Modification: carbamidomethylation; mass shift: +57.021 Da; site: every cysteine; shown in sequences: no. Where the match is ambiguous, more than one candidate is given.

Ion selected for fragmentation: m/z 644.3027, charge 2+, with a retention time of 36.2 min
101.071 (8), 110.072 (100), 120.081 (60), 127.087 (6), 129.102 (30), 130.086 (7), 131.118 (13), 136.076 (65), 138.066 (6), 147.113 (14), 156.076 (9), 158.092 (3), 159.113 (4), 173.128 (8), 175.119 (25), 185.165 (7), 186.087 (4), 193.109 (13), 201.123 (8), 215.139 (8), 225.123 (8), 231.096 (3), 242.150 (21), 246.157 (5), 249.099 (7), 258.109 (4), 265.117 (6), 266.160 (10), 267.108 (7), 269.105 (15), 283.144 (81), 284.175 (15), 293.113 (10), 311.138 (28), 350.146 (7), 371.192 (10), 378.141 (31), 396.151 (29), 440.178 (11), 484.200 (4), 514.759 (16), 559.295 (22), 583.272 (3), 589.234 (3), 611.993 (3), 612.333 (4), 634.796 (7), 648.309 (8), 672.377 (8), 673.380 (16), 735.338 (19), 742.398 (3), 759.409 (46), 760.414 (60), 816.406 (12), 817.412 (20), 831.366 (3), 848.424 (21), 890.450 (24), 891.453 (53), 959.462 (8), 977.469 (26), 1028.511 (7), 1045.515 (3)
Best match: FYELSSNYHK (secure, 99%)
Chemical formula: C60H82N14O18
Theoretical neutral mass: 1286.5932 Da
Precursor error: -1.8 ppm
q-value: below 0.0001
Protein's organism: Dreissena polymorpha
Neutral mass: 1286.591 Da
Order not shown by the fragments: F1-Y2, S6-Y8
Peak labels: 110.072 = imm. H, 120.081 = imm. F, 129.102 = y1-H2O, 130.086 = y1-NH3, 136.076 = imm. Y, 147.113 = y1, 173.128 = int(LS-CO), 201.123 = int(LS), 265.117 = int(YE-CO), 266.160 = y2-H2O, 283.144 = a2, 284.175 = y2, 293.113 = int(YE), 311.138 = b2, 440.178 = b3, 648.309 = y5, 735.338 = y6, 848.424 = y7, 959.462 = y8-H2O, 977.469 = y8

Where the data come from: Source species: Dreissena polymorpha. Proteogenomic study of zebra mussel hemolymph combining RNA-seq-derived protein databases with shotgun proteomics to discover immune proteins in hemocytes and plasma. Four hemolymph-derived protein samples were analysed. Proteolysis: trypsin. The spectra were recorded on Q Exactive.